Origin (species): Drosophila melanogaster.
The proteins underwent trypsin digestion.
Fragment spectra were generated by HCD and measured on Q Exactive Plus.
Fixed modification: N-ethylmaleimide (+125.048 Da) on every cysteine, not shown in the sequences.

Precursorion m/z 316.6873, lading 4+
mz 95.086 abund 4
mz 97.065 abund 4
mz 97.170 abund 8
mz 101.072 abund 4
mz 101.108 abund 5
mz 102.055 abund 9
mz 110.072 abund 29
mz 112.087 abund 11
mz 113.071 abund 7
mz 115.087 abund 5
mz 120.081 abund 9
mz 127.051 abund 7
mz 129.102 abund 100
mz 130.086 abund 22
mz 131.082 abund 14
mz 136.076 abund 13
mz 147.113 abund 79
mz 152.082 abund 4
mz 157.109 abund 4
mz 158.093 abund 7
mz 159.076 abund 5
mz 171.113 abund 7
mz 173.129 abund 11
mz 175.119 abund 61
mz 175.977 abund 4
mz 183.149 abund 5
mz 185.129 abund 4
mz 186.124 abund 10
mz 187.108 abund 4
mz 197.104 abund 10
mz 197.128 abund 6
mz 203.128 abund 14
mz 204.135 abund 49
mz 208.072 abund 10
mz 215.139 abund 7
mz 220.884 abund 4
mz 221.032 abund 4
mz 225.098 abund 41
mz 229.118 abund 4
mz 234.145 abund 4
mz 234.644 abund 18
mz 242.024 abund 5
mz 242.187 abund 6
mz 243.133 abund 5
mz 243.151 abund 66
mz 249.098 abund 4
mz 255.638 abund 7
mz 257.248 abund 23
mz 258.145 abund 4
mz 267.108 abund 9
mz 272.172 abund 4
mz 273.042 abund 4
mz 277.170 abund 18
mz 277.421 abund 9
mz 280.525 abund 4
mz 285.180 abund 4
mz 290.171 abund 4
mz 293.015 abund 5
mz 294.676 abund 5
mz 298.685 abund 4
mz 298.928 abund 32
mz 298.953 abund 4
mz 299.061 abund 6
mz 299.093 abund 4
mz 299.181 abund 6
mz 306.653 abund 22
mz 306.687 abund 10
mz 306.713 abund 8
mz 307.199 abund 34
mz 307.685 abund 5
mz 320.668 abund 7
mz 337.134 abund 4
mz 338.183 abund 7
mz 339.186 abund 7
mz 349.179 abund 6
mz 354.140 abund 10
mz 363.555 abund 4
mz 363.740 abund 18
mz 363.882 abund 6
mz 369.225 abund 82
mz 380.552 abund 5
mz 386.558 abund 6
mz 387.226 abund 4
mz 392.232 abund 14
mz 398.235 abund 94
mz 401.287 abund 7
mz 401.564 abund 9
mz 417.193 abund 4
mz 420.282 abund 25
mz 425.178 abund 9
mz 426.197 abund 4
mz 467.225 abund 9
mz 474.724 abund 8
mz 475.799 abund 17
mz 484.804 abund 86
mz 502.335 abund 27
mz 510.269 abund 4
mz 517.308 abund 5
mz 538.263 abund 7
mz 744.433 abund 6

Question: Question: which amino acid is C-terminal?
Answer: Arginine, symbol R.

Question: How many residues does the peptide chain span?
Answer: 11 amino acid residues.

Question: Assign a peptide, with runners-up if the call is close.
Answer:
#1 ASHELIKPGRR, confident, 99%

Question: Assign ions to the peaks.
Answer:
y10(3+) 398.235
y8(2+) 484.804
y9(3+) 369.225
y4(2+) 243.151
y1 175.119
internal-SH 225.098
y5(2+) 307.199
y10(4+) 298.928
immonium H 110.072
y7(2+) 420.282
y3(3+) 130.086
y6(2+) 363.740
y9(4+) 277.170
y8-H2O(2+) 475.799
a2 131.082
immonium R-NH3 112.087
internal-SHE 354.140
internal-SH-CO 197.104
b4 425.178
internal-HE 267.108
immonium E 102.055
internal-SHEL 467.225
y9(4+) 13C 277.421
internal-EL-CO 215.139
y1-NH3 158.093
b5 538.263
internal-IK 242.187
b2 159.076
immonium K 101.108
internal-EL 243.133
internal-HE-H2O 249.098
y7(3+) 280.525
y5-NH3(2+) 298.685
y1-H2O 157.109
a5 510.269